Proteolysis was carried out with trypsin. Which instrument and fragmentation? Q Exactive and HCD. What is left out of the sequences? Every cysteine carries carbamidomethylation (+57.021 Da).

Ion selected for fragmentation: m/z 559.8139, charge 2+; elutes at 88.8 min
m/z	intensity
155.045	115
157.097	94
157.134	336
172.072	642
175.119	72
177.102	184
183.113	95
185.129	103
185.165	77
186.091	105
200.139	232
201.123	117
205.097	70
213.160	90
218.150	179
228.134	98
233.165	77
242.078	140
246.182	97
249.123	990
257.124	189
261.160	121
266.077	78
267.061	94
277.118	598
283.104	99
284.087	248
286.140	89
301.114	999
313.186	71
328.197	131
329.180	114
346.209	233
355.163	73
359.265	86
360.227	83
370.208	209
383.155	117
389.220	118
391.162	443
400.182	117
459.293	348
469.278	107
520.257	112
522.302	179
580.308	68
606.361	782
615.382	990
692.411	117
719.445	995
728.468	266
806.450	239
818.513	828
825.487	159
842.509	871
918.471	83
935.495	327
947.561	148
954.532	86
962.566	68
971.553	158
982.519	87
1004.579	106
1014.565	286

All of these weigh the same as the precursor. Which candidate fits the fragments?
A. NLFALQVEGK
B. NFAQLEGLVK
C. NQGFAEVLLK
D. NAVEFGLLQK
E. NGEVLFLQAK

The answer is E. In terms of matched b and y ions, the counts are 2 for A, 3 for B, 1 for C, 1 for D and 12 for E.

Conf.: 0.99
Fragment annotation: 155.045 is b2-NH3 | 172.072 is b2 | 185.165 is internal-VL-CO | 200.139 is y2-H2O | 201.123 is y2-NH3 | 213.160 is internal-VL | 218.150 is y2 | 233.165 is internal-LF-CO | 261.160 is internal-LF | 283.104 is b3-H2O | 284.087 is b3-NH3 | 286.140 is internal-GEV | 301.114 is b3 | 313.186 is internal-LQA | 328.197 is y3-H2O | 329.180 is y3-NH3 | 346.209 is y3 | 360.227 is y6(2+) | 383.155 is b4-NH3 | 389.220 is internal-FLQ | 400.182 is b4 | 459.293 is y4 | 606.361 is y5 | 719.445 is y6 | 818.513 is y7 | 947.561 is y8 | 1004.579 is y9
Looks chimeric with: FENIGAQLVK/2 at m/z 559.81, with 246.182 is y2 | 277.118 is b2 | 359.265 is y3 | 391.162 is b3 | 615.382 is y6 | 728.468 is y7 | 842.509 is y8 | 971.553 is y9